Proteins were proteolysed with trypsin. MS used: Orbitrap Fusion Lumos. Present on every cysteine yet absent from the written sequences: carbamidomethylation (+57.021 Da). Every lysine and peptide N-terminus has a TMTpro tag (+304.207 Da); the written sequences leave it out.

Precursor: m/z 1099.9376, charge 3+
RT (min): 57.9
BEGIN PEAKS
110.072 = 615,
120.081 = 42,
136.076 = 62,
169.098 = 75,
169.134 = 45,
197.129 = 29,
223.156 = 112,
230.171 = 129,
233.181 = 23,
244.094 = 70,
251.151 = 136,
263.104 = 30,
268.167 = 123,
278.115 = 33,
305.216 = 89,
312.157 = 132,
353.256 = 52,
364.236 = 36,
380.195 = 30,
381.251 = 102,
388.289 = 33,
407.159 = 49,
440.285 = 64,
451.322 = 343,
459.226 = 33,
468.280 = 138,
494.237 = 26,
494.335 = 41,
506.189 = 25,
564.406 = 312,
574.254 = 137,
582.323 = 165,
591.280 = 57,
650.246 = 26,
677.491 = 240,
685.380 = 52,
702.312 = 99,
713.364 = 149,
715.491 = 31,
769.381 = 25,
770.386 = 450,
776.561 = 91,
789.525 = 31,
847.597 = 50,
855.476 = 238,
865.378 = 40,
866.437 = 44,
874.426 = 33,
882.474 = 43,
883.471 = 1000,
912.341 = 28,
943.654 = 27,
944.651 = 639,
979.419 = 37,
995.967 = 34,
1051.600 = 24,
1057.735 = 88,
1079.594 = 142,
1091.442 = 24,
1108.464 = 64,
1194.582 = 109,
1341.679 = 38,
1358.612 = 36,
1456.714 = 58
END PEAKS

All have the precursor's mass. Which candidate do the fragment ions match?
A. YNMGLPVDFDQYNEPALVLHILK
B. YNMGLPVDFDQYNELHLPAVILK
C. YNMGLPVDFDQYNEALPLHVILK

B

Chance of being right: 99%
Ion assignments: b5 883.47, y6 944.65, imm. H 110.07, b4 770.39, y1 451.32, y2 564.41, y3 677.49, a5 855.48, b2 582.32, b3 713.36, b7 1079.59, b1 468.28, int PVDFD 574.25, int LH 251.15, int PVD 312.16, int GLP 268.17, int LH-CO 223.16, int LPAV 381.25, int PVDFDQ 702.31, y4 776.56, whole tag 305.22, y7 1057.74, int PA 169.10, int DQ 244.09, a1 440.29, imm. Y 136.08, b10 1456.71, y5 847.60, int DQY 407.16, int PV-CO 169.13, b5-NH3 866.44, imm. F 120.08, int PAVIL 494.34, b9 1341.68, int LHL 364.24, int YN 278.12, int PVDF 459.23, int ELH 380.20, int DF 263.10, int PV 197.13, int NELH 494.24, int DFDQ 506.19, a7 1051.60